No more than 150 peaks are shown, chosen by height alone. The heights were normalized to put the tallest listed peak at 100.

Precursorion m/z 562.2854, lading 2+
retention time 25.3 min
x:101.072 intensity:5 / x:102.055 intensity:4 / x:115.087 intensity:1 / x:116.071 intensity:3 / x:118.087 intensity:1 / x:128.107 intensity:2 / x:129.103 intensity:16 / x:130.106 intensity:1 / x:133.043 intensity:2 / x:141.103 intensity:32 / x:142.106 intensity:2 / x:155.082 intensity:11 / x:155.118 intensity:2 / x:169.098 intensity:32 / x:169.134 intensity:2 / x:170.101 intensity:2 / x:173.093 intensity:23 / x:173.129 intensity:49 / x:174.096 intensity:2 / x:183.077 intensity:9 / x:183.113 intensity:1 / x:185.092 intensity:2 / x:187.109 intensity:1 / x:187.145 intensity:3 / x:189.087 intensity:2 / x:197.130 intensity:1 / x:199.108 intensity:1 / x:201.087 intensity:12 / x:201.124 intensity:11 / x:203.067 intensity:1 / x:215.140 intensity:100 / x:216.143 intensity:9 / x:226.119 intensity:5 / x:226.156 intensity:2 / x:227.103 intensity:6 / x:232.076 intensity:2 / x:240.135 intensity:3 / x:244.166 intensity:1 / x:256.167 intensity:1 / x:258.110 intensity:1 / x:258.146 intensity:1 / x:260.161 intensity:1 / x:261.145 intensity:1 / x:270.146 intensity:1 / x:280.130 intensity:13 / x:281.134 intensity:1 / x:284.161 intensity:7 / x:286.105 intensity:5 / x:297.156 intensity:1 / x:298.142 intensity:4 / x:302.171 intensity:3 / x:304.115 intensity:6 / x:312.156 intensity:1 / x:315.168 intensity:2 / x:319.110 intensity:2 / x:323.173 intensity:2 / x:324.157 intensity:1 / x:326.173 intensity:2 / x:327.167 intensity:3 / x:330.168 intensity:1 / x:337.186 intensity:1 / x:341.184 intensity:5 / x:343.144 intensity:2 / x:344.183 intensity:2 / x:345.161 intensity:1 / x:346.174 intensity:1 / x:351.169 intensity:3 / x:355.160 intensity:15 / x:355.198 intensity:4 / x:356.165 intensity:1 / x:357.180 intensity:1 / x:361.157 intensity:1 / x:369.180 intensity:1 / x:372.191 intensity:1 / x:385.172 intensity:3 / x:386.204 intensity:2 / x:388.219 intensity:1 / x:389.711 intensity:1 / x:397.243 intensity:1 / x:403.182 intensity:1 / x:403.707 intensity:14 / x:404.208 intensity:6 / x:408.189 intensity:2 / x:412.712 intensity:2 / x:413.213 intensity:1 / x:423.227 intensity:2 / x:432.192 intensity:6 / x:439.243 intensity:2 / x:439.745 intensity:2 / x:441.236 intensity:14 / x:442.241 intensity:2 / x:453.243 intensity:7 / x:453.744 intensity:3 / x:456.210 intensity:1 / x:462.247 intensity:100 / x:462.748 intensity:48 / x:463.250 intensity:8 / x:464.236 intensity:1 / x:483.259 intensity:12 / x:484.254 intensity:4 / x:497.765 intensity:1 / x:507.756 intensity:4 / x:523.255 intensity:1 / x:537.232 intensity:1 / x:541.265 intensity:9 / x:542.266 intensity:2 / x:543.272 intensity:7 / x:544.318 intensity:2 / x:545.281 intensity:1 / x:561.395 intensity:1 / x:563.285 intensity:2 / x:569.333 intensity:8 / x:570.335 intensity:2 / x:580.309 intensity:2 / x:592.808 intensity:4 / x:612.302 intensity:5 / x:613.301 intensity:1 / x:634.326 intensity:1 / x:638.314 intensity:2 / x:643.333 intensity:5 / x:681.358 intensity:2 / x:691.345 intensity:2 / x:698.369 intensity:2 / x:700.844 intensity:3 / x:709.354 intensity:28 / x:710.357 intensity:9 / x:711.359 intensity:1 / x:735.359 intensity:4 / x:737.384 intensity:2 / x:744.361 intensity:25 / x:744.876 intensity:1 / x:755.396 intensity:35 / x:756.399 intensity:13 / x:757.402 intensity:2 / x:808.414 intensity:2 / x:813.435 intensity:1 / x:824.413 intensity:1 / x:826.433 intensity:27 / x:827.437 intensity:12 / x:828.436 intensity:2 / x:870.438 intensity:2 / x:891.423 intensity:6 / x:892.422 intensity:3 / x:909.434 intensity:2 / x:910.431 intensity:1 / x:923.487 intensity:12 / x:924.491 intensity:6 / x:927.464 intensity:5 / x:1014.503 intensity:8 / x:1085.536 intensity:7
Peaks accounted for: 102.06 = a1, 118.09 = y1, 141.10 = internal-AP-CO, 142.11 = internal-AP-CO isotope, 169.10 = internal-AP, 170.10 = internal-AP isotope, 173.09 = a2, 174.10 = a2 isotope, 183.08 = b2-H2O, 197.13 = y2-H2O, 199.11 = internal-PE-CO, 201.09 = b2, 215.14 = y2, 216.14 = y2 isotope, 226.12 = internal-PAG, 226.16 = internal-KP, 227.10 = internal-PE, 240.14 = internal-APA, 258.11 = internal-AGE, 258.15 = internal-EK, 270.15 = a3, 280.13 = b3-H2O, 281.13 = b3-H2O isotope, 297.16 = internal-APAG, 298.14 = b3, 315.17 = internal-GEK, 324.16 = internal-PEP, 326.17 = y3-H2O, 337.19 = internal-EKP-H2O, 341.18 = a4, 344.18 = y3, 351.17 = b4-H2O, 355.16 = internal-PAGE, 355.20 = internal-EKP, 356.17 = internal-PAGE isotope, 369.18 = b4, 386.20 = internal-AGEK, 408.19 = b5-H2O, 423.23 = y4-H2O, 441.24 = y4, 442.24 = y4 isotope, 453.24 = y9-H2O 2+, 453.74 = y9-H2O 2+ isotope, 462.25 = y9 2+, 462.75 = y9 2+ isotope, 463.25 = y9 2+ 2nd isotope, 483.26 = internal-PAGEK, 497.77 = y10 2+, 537.23 = b6-H2O, 569.33 = y5, 570.34 = y5 isotope, 580.31 = internal-PAGEKP, 698.37 = y6, 737.38 = y7-H2O, 755.40 = y7, 756.40 = y7 isotope, 757.40 = y7 2nd isotope, 826.43 = y8, 827.44 = y8 isotope, 828.44 = y8 2nd isotope, 891.42 = b9-H2O, 892.42 = b9-H2O isotope, 909.43 = b9, 910.43 = b9 isotope, 923.49 = y9, 924.49 = y9 isotope
Interpretation: EAPAGEKPEPV (prob. 99%)
Molecular formula: C49H78N12O18
Monoisotopic mass: 1122.5557 Da
Error: +0.5 ppm
Intensity explained: 64%
Bond coverage: 10 of 10
Precursor neutral mass: 1122.556 Da

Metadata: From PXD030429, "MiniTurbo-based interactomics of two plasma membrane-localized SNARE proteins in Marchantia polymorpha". Organism(s): Marchantia polymorpha. Digestion was done with trypsin. Spectra from Q Exactive, fragmentation method HCD.